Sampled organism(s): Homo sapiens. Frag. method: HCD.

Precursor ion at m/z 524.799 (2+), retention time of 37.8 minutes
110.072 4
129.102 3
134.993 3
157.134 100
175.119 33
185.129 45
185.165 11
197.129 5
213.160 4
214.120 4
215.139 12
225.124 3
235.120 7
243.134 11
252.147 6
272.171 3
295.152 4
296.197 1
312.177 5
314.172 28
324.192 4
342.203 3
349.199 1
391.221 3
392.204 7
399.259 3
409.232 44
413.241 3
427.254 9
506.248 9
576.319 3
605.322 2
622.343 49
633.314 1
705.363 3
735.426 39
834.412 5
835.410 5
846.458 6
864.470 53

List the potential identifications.
AIELVNPHR
Estimated confidence: 0.99

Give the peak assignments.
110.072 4 imm. H
129.102 3 n/a
134.993 3 n/a
157.134 100 a_2
175.119 33 y_1
185.129 45 b_2
185.165 11 internal LV-CO
197.129 5 n/a
213.160 4 internal LV
214.120 4 internal VN
215.139 12 internal IE-CO
225.124 3 internal IE-H2O
235.120 7 internal PH
243.134 11 internal IE
252.147 6 n/a
272.171 3 n/a
295.152 4 y_2-NH3
296.197 1 n/a
312.177 5 y_2
314.172 28 b_3
324.192 4 internal ELV-H2O
342.203 3 internal ELV
349.199 1 n/a
391.221 3 y_3-H2O
392.204 7 y_3-NH3
399.259 3 a_4
409.232 44 y_3
413.241 3 n/a
427.254 9 b_4
506.248 9 y_4-NH3
576.319 3 n/a
605.322 2 y_5-NH3
622.343 49 y_5
633.314 1 n/a
705.363 3 n/a
735.426 39 y_6
834.412 5 n/a
835.410 5 n/a
846.458 6 y_7-H2O
864.470 53 y_7

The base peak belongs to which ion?
m/z 157.134 corresponds to a_2, i.e. the first 2 residues (AI), charge 1+, minus CO.